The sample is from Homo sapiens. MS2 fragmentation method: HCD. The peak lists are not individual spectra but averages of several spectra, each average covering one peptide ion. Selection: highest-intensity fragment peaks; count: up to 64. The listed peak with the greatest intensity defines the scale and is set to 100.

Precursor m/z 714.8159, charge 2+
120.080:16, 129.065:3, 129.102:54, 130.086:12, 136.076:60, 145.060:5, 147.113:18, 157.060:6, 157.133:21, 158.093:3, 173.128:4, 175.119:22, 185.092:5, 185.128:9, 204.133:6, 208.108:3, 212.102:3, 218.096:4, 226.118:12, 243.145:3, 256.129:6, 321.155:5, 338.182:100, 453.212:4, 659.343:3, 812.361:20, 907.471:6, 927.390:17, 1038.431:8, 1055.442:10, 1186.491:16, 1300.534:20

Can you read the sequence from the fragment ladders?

Charge 2+ and m/z 714.8159 put the neutral mass of the precursor at 1427.617 Da.

y ladder, read from the C-terminal end, beginning with water plus a proton (19.018):
y1 175.119: +156.101 = R
y2 338.182: +163.063 = Y
y3 453.212: +115.030 = D
y? 812.361: +359.149 = an unassigned stretch
y? 927.390: +115.029 = D
y? 1055.442: +128.052 = Q
y? 1186.491: +131.049 = M
y? 1300.534: +114.043 = N
The last y ion falls 128.09 short of MH+, which corresponds to K

Reading, N- to C-terminus: KNMQD[gap 359.149]DYR (unresolved stretches are given as masses).

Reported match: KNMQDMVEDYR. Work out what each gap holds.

359.149 Da is MVE, whose residues add up to 359.151.
Total: 1427.617 Da calculated, 1427.617 Da from the precursor.

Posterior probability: 0.99
Fragment annotation: y2 = 338.182; imm Y = 136.076; y1 = 175.119; y10 = 1300.534; y6 = 812.361; y7 = 927.390; y9 = 1186.491; b2-NH3 = 226.118; y8 = 1055.442; y8-NH3 = 1038.431; y2-NH3 = 321.155; y3 = 453.212; b2 = 243.145; y1-NH3 = 158.093